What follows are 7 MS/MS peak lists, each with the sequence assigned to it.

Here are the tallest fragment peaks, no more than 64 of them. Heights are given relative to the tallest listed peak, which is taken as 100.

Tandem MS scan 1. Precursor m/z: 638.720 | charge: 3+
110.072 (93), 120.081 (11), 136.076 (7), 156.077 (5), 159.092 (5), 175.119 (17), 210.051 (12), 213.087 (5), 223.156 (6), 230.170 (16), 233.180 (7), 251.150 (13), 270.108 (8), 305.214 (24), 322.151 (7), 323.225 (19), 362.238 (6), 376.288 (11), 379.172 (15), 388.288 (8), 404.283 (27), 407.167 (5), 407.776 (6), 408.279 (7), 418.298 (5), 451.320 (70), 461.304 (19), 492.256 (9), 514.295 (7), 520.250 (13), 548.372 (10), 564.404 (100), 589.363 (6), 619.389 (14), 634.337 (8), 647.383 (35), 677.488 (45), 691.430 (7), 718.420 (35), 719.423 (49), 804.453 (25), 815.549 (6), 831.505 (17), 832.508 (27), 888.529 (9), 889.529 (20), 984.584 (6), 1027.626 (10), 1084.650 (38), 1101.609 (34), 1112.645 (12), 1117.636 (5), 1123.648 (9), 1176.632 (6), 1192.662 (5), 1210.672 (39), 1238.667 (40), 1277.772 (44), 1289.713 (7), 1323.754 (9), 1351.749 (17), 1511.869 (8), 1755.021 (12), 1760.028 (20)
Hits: {"[TMTpro]-VGWAIGPDHLLK[TMTpro]": "99%"}
Marked peaks:
110.072 93 H immonium
120.081 11 unassigned
136.076 7 unassigned
156.077 5 unassigned
159.092 5 W immonium
175.119 17 unassigned
210.051 12 unassigned
213.087 5 int. PD
223.156 6 int. HL-CO
230.170 16 unassigned
233.180 7 unassigned
251.150 13 int. HL
270.108 8 int. GPD
305.214 24 whole tag
322.151 7 unassigned
323.225 19 unassigned
362.238 6 unassigned
376.288 11 a1
379.172 15 unassigned
388.288 8 unassigned
404.283 27 b1
407.167 5 int. GPDH
407.776 6 y4(2+)
408.279 7 unassigned
418.298 5 unassigned
451.320 70 y1
461.304 19 b2
492.256 9 unassigned
514.295 7 unassigned
520.250 13 unassigned
548.372 10 unassigned
564.404 100 y2
589.363 6 unassigned
619.389 14 a3
634.337 8 unassigned
647.383 35 b3
677.488 45 y3
691.430 7 unassigned
718.420 35 b4
719.423 49 unassigned
804.453 25 unassigned
815.549 6 unassigned
831.505 17 b5
832.508 27 unassigned
888.529 9 b6
889.529 20 unassigned
984.584 6 unassigned
1027.626 10 unassigned
1084.650 38 unassigned
1101.609 34 unassigned
1112.645 12 unassigned
1117.636 5 unassigned
1123.648 9 unassigned
1176.632 6 unassigned
1192.662 5 unassigned
1210.672 39 unassigned
1238.667 40 unassigned
1277.772 44 unassigned
1289.713 7 unassigned
1323.754 9 unassigned
1351.749 17 unassigned
1511.869 8 unassigned
1755.021 12 unassigned
1760.028 20 unassigned

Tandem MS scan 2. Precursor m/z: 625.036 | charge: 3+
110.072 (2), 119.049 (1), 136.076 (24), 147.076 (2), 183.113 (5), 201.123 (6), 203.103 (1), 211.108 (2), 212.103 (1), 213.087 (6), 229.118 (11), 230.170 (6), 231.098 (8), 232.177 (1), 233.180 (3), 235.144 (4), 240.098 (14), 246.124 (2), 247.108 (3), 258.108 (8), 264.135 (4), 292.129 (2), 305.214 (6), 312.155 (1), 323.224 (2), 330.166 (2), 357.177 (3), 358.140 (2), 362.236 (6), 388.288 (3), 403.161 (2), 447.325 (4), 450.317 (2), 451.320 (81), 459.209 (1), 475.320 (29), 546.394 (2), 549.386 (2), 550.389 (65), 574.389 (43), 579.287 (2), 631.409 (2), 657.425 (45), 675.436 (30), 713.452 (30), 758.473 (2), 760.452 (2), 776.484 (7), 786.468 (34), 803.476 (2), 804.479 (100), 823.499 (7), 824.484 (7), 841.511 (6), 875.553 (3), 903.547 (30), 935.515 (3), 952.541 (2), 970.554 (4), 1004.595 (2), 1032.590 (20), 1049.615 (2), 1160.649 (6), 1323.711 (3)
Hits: {"[TMTpro]-GIVTEVEQYVK[TMTpro]": "99%"}
Marked peaks:
110.072 2 unassigned
119.049 1 unassigned
136.076 24 Y immonium
147.076 2 unassigned
183.113 5 int. VT-H2O
201.123 6 int. VT
203.103 1 int. TE-CO
211.108 2 int. EV-H2O
212.103 1 unassigned
213.087 6 int. TE-H2O
229.118 11 int. EV
230.170 6 unassigned
231.098 8 int. TE
232.177 1 unassigned
233.180 3 unassigned
235.144 4 unassigned
240.098 14 int. EQ-H2O
246.124 2 unassigned
247.108 3 unassigned
258.108 8 int. EQ
264.135 4 int. QY-CO
292.129 2 int. QY
305.214 6 whole tag
312.155 1 int. VTE-H2O
323.224 2 unassigned
330.166 2 int. VTE
357.177 3 int. VEQ
358.140 2 unassigned
362.236 6 b1
388.288 3 unassigned
403.161 2 unassigned
447.325 4 a2
450.317 2 unassigned
451.320 81 y1
459.209 1 int. TEVE
475.320 29 b2
546.394 2 a3
549.386 2 unassigned
550.389 65 y2
574.389 43 b3
579.287 2 unassigned
631.409 2 unassigned
657.425 45 b4-H2O
675.436 30 b4
713.452 30 y3
758.473 2 unassigned
760.452 2 unassigned
776.484 7 a5
786.468 34 b5-H2O
803.476 2 unassigned
804.479 100 b5
823.499 7 y4-H2O
824.484 7 y4-NH3
841.511 6 y4
875.553 3 a6
903.547 30 b6
935.515 3 unassigned
952.541 2 y5-H2O
970.554 4 y5
1004.595 2 a7
1032.590 20 b7
1049.615 2 unassigned
1160.649 6 b8
1323.711 3 b9

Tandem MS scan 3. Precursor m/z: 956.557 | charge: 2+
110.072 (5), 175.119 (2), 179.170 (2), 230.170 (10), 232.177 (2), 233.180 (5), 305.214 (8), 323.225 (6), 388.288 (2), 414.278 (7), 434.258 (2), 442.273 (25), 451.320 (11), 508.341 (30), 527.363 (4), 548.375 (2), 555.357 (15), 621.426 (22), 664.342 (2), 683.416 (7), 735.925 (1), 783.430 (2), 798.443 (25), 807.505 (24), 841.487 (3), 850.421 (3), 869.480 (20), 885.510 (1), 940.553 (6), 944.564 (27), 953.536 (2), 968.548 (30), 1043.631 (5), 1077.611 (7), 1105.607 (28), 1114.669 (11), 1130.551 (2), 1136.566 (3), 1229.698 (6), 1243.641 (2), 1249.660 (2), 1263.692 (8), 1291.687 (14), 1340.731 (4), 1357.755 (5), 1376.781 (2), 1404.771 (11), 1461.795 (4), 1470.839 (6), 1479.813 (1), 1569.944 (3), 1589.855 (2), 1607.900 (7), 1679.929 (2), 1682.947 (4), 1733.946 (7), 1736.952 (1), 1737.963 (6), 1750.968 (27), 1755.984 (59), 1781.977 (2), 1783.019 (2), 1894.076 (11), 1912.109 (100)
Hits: {"[TMTpro]-HIQDAVHWLGK[TMTpro]": "99%"}
Marked peaks:
110.072 5 H immonium
175.119 2 unassigned
179.170 2 unassigned
230.170 10 unassigned
232.177 2 unassigned
233.180 5 unassigned
305.214 8 whole tag
323.225 6 unassigned
388.288 2 unassigned
414.278 7 a1
434.258 2 unassigned
442.273 25 b1
451.320 11 y1
508.341 30 y2
527.363 4 a2
548.375 2 unassigned
555.357 15 b2
621.426 22 y3
664.342 2 unassigned
683.416 7 b3
735.925 1 y10(2+)
783.430 2 unassigned
798.443 25 b4
807.505 24 y4
841.487 3 a5
850.421 3 unassigned
869.480 20 b5
885.510 1 unassigned
940.553 6 a6
944.564 27 y5
953.536 2 unassigned
968.548 30 b6
1043.631 5 y6
1077.611 7 a7
1105.607 28 b7
1114.669 11 y7
1130.551 2 unassigned
1136.566 3 unassigned
1229.698 6 y8
1243.641 2 unassigned
1249.660 2 unassigned
1263.692 8 a8
1291.687 14 b8
1340.731 4 y9-NH3
1357.755 5 y9
1376.781 2 a9
1404.771 11 b9
1461.795 4 b10
1470.839 6 y10
1479.813 1 unassigned
1569.944 3 unassigned
1589.855 2 unassigned
1607.900 7 unassigned
1679.929 2 unassigned
1682.947 4 unassigned
1733.946 7 unassigned
1736.952 1 unassigned
1737.963 6 unassigned
1750.968 27 unassigned
1755.984 59 unassigned
1781.977 2 unassigned
1783.019 2 unassigned
1894.076 11 unassigned
1912.109 100 parent

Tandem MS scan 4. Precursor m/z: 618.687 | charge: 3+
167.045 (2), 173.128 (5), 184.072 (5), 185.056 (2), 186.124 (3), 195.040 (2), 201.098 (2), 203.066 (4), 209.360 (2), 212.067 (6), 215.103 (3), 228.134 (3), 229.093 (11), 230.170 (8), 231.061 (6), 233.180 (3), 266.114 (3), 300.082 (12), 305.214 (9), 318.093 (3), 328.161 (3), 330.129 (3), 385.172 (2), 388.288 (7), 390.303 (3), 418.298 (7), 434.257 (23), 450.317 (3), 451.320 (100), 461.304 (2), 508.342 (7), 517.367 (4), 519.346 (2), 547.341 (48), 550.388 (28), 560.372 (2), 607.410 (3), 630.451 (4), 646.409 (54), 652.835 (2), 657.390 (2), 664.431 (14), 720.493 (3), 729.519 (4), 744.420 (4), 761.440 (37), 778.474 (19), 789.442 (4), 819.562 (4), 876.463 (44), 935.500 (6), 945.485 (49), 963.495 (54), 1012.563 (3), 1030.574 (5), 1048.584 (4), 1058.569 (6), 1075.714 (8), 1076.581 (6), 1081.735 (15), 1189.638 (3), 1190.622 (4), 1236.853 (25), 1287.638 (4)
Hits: {"[TMTpro]-ELVDDSINNVK[TMTpro]": "99%"}
Marked peaks:
167.045 2 unassigned
173.128 5 unassigned
184.072 5 unassigned
185.056 2 int. DS-H2O
186.124 3 unassigned
195.040 2 unassigned
201.098 2 int. NN-CO
203.066 4 int. DS
209.360 2 unassigned
212.067 6 unassigned
215.103 3 int. VD
228.134 3 int. IN
229.093 11 int. NN
230.170 8 unassigned
231.061 6 int. DD
233.180 3 unassigned
266.114 3 unassigned
300.082 12 int. DDS-H2O
305.214 9 whole tag
318.093 3 int. DDS
328.161 3 int. NNV
330.129 3 int. VDD
385.172 2 unassigned
388.288 7 unassigned
390.303 3 unassigned
418.298 7 unassigned
434.257 23 b1
450.317 3 unassigned
451.320 100 y1
461.304 2 unassigned
508.342 7 unassigned
517.367 4 unassigned
519.346 2 a2
547.341 48 b2
550.388 28 y2
560.372 2 unassigned
607.410 3 unassigned
630.451 4 unassigned
646.409 54 b3
652.835 2 unassigned
657.390 2 unassigned
664.431 14 y3
720.493 3 unassigned
729.519 4 unassigned
744.420 4 unassigned
761.440 37 b4
778.474 19 y4
789.442 4 unassigned
819.562 4 unassigned
876.463 44 b5
935.500 6 a6
945.485 49 b6-H2O
963.495 54 b6
1012.563 3 unassigned
1030.574 5 unassigned
1048.584 4 a7
1058.569 6 b7-H2O
1075.714 8 unassigned
1076.581 6 b7
1081.735 15 unassigned
1189.638 3 unassigned
1190.622 4 b8
1236.853 25 unassigned
1287.638 4 b9-NH3

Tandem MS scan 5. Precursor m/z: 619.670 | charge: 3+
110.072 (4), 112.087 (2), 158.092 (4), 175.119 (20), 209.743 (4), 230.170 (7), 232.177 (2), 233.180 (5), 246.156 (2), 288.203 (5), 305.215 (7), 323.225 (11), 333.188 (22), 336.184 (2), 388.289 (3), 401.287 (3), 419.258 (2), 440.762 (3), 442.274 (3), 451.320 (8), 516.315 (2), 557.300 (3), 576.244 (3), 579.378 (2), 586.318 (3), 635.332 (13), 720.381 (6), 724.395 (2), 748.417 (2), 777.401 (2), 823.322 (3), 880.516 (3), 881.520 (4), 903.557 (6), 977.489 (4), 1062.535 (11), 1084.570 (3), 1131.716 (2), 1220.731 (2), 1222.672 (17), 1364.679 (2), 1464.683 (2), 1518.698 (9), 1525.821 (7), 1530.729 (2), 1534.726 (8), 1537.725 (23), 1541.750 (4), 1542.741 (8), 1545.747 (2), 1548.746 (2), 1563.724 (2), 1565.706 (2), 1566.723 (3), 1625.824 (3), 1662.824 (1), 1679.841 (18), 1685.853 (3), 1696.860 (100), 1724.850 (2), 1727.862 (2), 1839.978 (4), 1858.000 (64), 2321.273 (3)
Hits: {"[TMTpro]-NTDLNDK[TMTpro]DASR": "98%"}
Marked peaks:
110.072 4 unassigned
112.087 2 R-NH3 immonium
158.092 4 y1-NH3
175.119 20 y1
209.743 4 unassigned
230.170 7 unassigned
232.177 2 unassigned
233.180 5 unassigned
246.156 2 unassigned
288.203 5 unassigned
305.215 7 whole tag
323.225 11 unassigned
333.188 22 y3
336.184 2 unassigned
388.289 3 unassigned
401.287 3 unassigned
419.258 2 b1
440.762 3 y5(2+)
442.274 3 unassigned
451.320 8 unassigned
516.315 2 unassigned
557.300 3 unassigned
576.244 3 unassigned
579.378 2 unassigned
586.318 3 unassigned
635.332 13 b3
720.381 6 unassigned
724.395 2 unassigned
748.417 2 b4
777.401 2 unassigned
823.322 3 unassigned
880.516 3 y5
881.520 4 unassigned
903.557 6 unassigned
977.489 4 b6
1062.535 11 unassigned
1084.570 3 unassigned
1131.716 2 unassigned
1220.731 2 unassigned
1222.672 17 y8
1364.679 2 unassigned
1464.683 2 unassigned
1518.698 9 unassigned
1525.821 7 unassigned
1530.729 2 unassigned
1534.726 8 unassigned
1537.725 23 unassigned
1541.750 4 unassigned
1542.741 8 unassigned
1545.747 2 unassigned
1548.746 2 unassigned
1563.724 2 unassigned
1565.706 2 unassigned
1566.723 3 unassigned
1625.824 3 unassigned
1662.824 1 unassigned
1679.841 18 unassigned
1685.853 3 unassigned
1696.860 100 unassigned
1724.850 2 unassigned
1727.862 2 unassigned
1839.978 4 unassigned
1858.000 64 unassigned
2321.273 3 unassigned

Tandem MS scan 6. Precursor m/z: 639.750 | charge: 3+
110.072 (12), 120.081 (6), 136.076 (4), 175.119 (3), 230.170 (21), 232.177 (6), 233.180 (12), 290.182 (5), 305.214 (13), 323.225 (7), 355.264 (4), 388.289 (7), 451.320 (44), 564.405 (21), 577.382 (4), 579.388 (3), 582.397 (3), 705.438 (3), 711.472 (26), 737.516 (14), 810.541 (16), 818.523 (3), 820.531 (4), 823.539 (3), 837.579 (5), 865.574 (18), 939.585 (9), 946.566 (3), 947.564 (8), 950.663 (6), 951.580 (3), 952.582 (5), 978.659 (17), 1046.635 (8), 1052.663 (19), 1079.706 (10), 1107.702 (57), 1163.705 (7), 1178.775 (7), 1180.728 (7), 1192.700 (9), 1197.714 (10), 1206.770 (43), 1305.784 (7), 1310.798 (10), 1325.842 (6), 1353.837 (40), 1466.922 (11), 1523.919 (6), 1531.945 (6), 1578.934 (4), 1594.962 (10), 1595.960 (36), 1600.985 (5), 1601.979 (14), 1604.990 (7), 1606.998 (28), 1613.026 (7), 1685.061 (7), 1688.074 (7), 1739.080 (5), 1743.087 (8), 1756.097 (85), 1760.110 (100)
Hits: {"[TMTpro]-K[TMTpro]QLEVFIK[TMTpro]": "99%"}
Marked peaks:
110.072 12 unassigned
120.081 6 F immonium
136.076 4 unassigned
175.119 3 unassigned
230.170 21 unassigned
232.177 6 unassigned
233.180 12 unassigned
290.182 5 unassigned
305.214 13 whole tag
323.225 7 unassigned
355.264 4 unassigned
388.289 7 unassigned
451.320 44 y1
564.405 21 y2
577.382 4 unassigned
579.388 3 unassigned
582.397 3 unassigned
705.438 3 unassigned
711.472 26 y3
737.516 14 b1
810.541 16 y4
818.523 3 unassigned
820.531 4 unassigned
823.539 3 unassigned
837.579 5 a2
865.574 18 b2
939.585 9 y5
946.566 3 unassigned
947.564 8 unassigned
950.663 6 a3
951.580 3 unassigned
952.582 5 unassigned
978.659 17 b3
1046.635 8 unassigned
1052.663 19 y6
1079.706 10 a4
1107.702 57 b4
1163.705 7 y7-NH3
1178.775 7 a5
1180.728 7 y7
1192.700 9 unassigned
1197.714 10 unassigned
1206.770 43 b5
1305.784 7 unassigned
1310.798 10 unassigned
1325.842 6 a6
1353.837 40 b6
1466.922 11 b7
1523.919 6 unassigned
1531.945 6 unassigned
1578.934 4 unassigned
1594.962 10 unassigned
1595.960 36 unassigned
1600.985 5 unassigned
1601.979 14 unassigned
1604.990 7 unassigned
1606.998 28 unassigned
1613.026 7 unassigned
1685.061 7 unassigned
1688.074 7 unassigned
1739.080 5 unassigned
1743.087 8 unassigned
1756.097 85 unassigned
1760.110 100 unassigned

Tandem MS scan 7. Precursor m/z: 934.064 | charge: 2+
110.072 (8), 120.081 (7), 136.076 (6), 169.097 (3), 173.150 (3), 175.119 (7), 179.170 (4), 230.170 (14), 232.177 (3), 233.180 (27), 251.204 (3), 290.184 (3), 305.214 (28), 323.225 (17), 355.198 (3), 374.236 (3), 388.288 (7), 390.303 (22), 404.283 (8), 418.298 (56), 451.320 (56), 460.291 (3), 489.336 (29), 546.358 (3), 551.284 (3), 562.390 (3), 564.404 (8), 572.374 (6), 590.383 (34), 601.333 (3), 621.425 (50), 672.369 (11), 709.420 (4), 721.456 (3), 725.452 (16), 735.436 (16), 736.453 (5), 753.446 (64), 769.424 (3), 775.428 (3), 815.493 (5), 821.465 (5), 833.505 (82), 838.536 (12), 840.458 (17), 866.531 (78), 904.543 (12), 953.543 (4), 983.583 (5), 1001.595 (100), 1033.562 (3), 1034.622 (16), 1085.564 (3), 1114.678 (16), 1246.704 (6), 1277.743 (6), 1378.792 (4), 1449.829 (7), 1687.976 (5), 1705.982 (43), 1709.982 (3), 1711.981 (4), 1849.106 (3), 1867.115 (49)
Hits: {"[TMTpro]-IATYLPAPDGLK[TMTpro]": "99%"}
Marked peaks:
110.072 8 unassigned
120.081 7 unassigned
136.076 6 Y immonium
169.097 3 int. PA
173.150 3 unassigned
175.119 7 unassigned
179.170 4 unassigned
230.170 14 unassigned
232.177 3 unassigned
233.180 27 unassigned
251.204 3 unassigned
290.184 3 unassigned
305.214 28 whole tag
323.225 17 unassigned
355.198 3 unassigned
374.236 3 unassigned
388.288 7 unassigned
390.303 22 a1
404.283 8 unassigned
418.298 56 b1
451.320 56 y1
460.291 3 unassigned
489.336 29 b2
546.358 3 unassigned
551.284 3 int. PAPDGL
562.390 3 a3
564.404 8 y2
572.374 6 b3-H2O
590.383 34 b3
601.333 3 unassigned
621.425 50 y3
672.369 11 unassigned
709.420 4 unassigned
721.456 3 unassigned
725.452 16 a4
735.436 16 b4-H2O
736.453 5 y4
753.446 64 b4
769.424 3 unassigned
775.428 3 unassigned
815.493 5 y5-H2O
821.465 5 unassigned
833.505 82 y5
838.536 12 a5
840.458 17 unassigned
866.531 78 b5
904.543 12 y6
953.543 4 unassigned
983.583 5 y7-H2O
1001.595 100 y7
1033.562 3 unassigned
1034.622 16 b7
1085.564 3 unassigned
1114.678 16 y8
1246.704 6 b9
1277.743 6 y9
1378.792 4 y10
1449.829 7 y11
1687.976 5 unassigned
1705.982 43 unassigned
1709.982 3 unassigned
1711.981 4 unassigned
1849.106 3 unassigned
1867.115 49 parent

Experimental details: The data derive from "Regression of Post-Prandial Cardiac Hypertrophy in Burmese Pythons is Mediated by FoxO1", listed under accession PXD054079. The material is from Python bivittatus. Protease for the digest: trypsin. Spectra were acquired on Q Exactive HF-X. Fragment peaks have been charge-reduced to 1+ wherever their charge could be determined.